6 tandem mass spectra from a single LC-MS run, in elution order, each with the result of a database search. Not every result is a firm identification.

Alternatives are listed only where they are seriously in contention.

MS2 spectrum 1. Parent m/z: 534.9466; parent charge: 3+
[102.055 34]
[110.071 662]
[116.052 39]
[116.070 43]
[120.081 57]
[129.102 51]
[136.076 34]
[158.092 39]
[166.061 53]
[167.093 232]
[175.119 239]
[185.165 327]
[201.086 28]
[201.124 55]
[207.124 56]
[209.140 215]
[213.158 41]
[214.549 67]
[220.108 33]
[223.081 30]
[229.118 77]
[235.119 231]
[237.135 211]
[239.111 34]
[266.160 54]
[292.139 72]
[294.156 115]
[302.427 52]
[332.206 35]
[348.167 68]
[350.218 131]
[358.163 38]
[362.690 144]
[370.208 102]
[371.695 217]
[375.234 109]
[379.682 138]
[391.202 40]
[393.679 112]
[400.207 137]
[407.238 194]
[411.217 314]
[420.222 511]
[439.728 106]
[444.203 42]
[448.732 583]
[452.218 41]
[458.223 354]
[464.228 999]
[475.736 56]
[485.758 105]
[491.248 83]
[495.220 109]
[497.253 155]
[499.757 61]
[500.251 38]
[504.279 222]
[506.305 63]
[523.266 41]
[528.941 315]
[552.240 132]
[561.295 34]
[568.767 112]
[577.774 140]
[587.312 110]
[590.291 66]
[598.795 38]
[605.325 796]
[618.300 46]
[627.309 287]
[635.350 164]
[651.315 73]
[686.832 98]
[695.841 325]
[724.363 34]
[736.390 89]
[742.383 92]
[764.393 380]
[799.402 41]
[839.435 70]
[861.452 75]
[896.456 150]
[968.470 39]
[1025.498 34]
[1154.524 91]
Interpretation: LVHVE[Carbamidomethyl]EPHTETVR
Reliability: 0.55
Other contenders: LVHVEE[Carbamidomethyl]PHTETVR (prob. 0.10)
Annotation for the first candidate:
- 102.055: imm(E)
- 110.071: imm(H)
- 158.092: y1-NH3
- 175.119: y1
- 185.165: a2
- 201.124: TV internal
- 207.124: PH-CO internal
- 209.140: VH-CO internal
- 213.158: b2
- 235.119: PH internal
- 237.135: VH internal
- 239.111: HT internal
- 332.206: b3-H2O
- 350.218: b3
- 362.690: y6-H2O^2
- 371.695: y6^2
- 375.234: y3
- 411.217: y7-H2O^2
- 420.222: y7^2
- 464.228: y11^3
- 475.736: y8-H2O^2
- 497.253: y12^3
- 499.757: b8^2
- 504.279: y4
- 528.941: precursor-H2O^3
- 552.240: HVE[Carbamidomethyl]E internal
- 568.767: y9-H2O^2
- 577.774: y9^2
- 587.312: y5-H2O
- 605.325: y5
- 618.300: y10-H2O^2
- 627.309: y10^2
- 635.350: b5
- 686.832: y11-H2O^2
- 695.841: y11^2
- 742.383: y6
- 764.393: b6
- 839.435: y7
- 861.452: b7
- 968.470: y8

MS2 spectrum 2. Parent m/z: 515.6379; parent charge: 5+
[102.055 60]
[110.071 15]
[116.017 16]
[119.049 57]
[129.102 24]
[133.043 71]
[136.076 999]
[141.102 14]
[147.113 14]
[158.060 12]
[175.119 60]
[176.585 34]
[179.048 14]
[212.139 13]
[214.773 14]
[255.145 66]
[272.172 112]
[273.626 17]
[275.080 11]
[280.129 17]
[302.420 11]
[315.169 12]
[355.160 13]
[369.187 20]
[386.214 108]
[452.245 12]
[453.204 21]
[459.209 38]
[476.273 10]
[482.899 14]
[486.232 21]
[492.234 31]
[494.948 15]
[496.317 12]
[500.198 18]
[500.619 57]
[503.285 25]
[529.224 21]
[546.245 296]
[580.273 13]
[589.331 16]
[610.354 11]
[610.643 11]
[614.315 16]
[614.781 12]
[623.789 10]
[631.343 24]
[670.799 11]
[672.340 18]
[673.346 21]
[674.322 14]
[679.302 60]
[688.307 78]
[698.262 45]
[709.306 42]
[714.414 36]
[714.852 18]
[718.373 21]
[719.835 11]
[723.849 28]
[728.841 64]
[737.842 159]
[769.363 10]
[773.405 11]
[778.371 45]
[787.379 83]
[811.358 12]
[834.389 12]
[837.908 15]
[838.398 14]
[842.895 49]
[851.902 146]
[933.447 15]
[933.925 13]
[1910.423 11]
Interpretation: EK[Carbamidomethyl]TKEEYGHSEVVEYYC[Carbamidomethyl]NPR
Reliability: 0.50
Other contenders: EKTK[Carbamidomethyl]EEYGHSEVVEYYC[Carbamidomethyl]NPR (prob. 0.10); [Carbamidomethyl]-EKTKEEYGHSEVVEYYC[Carbamidomethyl]NPR (prob. 0.05); E[Carbamidomethyl]KTKEEYGHSEVVEYYC[Carbamidomethyl]NPR (prob. 0.05)
Annotation for the first candidate:
- 102.055: a1
- 110.071: imm(H)
- 133.043: imm(C(cam))
- 136.076: imm(Y)
- 175.119: y1
- 255.145: y2-NH3
- 272.172: y2
- 273.626: y4^2
- 275.080: C[Carbamidomethyl]N internal
- 315.169: b2
- 355.160: y5^2
- 369.187: y3-NH3
- 386.214: y3
- 459.209: b11^3
- 492.234: b12^3
- 529.224: y4-NH3
- 546.245: y4
- 580.273: b9^2
- 614.781: b10-H2O^2
- 623.789: b10^2
- 673.346: b5
- 679.302: b11-H2O^2
- 688.307: b11^2
- 709.306: y5
- 728.841: b12-H2O^2
- 737.842: b12^2
- 778.371: b13-H2O^2
- 787.379: b13^2
- 842.895: b14-H2O^2
- 851.902: b14^2

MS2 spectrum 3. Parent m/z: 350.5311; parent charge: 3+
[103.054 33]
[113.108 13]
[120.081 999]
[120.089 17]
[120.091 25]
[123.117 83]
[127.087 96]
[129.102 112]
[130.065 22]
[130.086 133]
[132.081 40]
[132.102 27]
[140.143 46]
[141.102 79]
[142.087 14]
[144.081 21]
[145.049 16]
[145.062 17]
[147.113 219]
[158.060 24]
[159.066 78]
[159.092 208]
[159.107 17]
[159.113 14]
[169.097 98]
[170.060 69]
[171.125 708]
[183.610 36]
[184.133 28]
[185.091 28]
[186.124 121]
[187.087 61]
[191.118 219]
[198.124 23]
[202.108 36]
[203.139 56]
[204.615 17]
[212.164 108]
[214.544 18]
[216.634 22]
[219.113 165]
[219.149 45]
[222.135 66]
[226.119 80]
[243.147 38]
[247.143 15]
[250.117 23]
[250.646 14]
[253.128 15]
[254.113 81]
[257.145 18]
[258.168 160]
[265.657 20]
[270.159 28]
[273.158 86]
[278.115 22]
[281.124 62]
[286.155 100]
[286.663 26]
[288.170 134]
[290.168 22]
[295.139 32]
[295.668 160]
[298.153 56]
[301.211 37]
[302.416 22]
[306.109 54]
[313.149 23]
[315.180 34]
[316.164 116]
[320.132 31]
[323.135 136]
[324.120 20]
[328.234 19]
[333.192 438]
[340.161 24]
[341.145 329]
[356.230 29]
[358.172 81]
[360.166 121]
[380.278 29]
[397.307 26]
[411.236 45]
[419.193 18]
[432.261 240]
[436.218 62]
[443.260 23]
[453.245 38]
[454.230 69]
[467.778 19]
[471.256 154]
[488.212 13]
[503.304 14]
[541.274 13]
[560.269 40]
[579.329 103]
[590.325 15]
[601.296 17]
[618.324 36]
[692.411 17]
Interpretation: DGK[Carbamidomethyl]IFVWK
Reliability: 0.70
Other contenders: none
Annotation:
- 120.081: imm(F)
- 129.102: y1-H2O
- 130.086: y1-NH3
- 145.062: a2
- 147.113: y1
- 159.092: imm(W)
- 216.634: y3^2
- 219.149: FV-CO internal
- 243.147: GK[Carbamidomethyl] internal
- 247.143: FV internal
- 286.155: VW internal
- 290.168: y4^2
- 315.180: y2-H2O
- 316.164: y2-NH3
- 333.192: y2
- 340.161: b3-H2O
- 341.145: b3-NH3
- 356.230: GK[Carbamidomethyl]I internal
- 358.172: b3
- 432.261: y3
- 443.260: a4
- 453.245: b4-H2O
- 454.230: b4-NH3
- 467.778: y7^2
- 471.256: b4
- 579.329: y4
- 601.296: b5-NH3
- 618.324: b5
- 692.411: y5

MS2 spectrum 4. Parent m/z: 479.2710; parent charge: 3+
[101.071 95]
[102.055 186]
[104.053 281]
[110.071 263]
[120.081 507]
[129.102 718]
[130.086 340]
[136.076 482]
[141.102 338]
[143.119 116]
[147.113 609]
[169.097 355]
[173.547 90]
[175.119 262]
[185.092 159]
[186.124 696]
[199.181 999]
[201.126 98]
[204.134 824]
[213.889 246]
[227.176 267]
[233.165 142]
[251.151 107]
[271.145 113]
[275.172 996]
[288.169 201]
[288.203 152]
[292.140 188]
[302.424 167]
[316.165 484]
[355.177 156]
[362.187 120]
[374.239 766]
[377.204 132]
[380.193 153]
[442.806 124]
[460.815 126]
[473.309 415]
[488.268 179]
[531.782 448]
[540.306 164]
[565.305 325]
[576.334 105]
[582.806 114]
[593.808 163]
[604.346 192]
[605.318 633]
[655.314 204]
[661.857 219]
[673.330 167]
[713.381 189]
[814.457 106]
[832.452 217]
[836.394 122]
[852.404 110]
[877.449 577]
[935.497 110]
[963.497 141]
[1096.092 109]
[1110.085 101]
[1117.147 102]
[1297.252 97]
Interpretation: LLFK[Carbamidomethyl]GSEMVVAGK
Reliability: 0.70
Other contenders: none
Annotation:
- 102.055: imm(E)
- 104.053: imm(M)
- 120.081: imm(F)
- 129.102: y1-H2O
- 130.086: y1-NH3
- 147.113: y1
- 186.124: y2-H2O
- 199.181: a2
- 204.134: y2
- 227.176: b2
- 275.172: y3
- 374.239: b3
- 473.309: y5
- 531.782: b9^2
- 604.346: y6
- 605.318: y11^2
- 661.857: y12^2
- 832.452: b7
- 877.449: y9
- 935.497: a8
- 963.497: b8

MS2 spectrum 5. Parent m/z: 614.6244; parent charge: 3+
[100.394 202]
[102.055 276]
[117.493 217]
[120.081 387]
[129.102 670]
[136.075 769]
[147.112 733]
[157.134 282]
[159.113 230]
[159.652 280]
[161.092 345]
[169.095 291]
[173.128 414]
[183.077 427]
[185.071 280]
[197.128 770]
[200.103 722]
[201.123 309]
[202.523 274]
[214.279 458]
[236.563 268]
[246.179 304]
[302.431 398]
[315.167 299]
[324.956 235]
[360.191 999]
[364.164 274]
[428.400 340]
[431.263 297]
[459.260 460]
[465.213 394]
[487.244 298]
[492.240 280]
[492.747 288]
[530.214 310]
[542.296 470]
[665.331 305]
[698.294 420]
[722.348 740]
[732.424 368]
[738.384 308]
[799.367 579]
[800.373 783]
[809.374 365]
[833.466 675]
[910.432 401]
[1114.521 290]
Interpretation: [Delta:H(2)C(2)]-LGYVTADGETSGSITC[Carbamidomethyl]GK
Reliability: 0.90
Other contenders: none
Annotation:
- 102.055: imm(E)
- 129.102: y1-H2O
- 136.075: imm(Y)
- 147.112: y1
- 197.128: b2
- 360.191: b3
- 364.164: y3
- 431.263: a4
- 459.260: b4
- 465.213: y4
- 542.296: b5-H2O
- 665.331: y6
- 722.348: y7
- 809.374: y8
- 910.432: y9

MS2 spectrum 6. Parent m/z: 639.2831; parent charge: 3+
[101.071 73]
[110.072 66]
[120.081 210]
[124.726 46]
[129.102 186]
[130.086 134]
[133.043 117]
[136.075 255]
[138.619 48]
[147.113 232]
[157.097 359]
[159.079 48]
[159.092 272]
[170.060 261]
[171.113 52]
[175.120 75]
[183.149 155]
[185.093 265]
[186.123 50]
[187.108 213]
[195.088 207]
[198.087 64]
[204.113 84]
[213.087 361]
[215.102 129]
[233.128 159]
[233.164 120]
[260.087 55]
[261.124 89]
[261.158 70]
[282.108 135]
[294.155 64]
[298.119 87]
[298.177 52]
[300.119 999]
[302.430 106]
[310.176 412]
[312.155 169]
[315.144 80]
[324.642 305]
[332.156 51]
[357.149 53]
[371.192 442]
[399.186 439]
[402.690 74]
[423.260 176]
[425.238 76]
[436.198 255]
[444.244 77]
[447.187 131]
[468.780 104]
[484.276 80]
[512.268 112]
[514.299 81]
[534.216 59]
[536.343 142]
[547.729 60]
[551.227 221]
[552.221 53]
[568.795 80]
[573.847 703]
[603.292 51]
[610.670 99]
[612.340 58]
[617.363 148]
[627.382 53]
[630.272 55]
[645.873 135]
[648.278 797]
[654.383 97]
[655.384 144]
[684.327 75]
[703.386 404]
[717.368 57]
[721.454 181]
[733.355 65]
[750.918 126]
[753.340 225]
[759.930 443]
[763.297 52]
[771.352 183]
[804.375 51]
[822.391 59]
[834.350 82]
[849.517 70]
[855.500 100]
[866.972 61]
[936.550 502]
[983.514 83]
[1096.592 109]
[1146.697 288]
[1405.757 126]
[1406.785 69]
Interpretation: FLC[Carbamidomethyl]TGGVSPYADPN[Deamidated]TC[Carbamidomethyl]R
Reliability: 0.99
Other contenders: none
Annotation:
- 120.081: imm(F)
- 133.043: imm(C(cam))
- 136.075: imm(Y)
- 175.120: y1
- 233.164: a2
- 261.158: b2
- 324.642: y5^2
- 436.198: y3
- 547.729: y9^2
- 551.227: y4
- 630.272: y5-H2O
- 648.278: y5
- 763.297: y6
- 804.375: b8-H2O
- 822.391: b8
- 834.350: y7

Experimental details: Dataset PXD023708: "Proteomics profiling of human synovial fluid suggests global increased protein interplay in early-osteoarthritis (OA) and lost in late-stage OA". Sample species: Homo sapiens. Sample details: material: synovial fluid; clinical group: knee osteoarthritis. Cleaved with trypsin. Note that the data were acquired on Q Exactive HF-X with HCD fragmentation.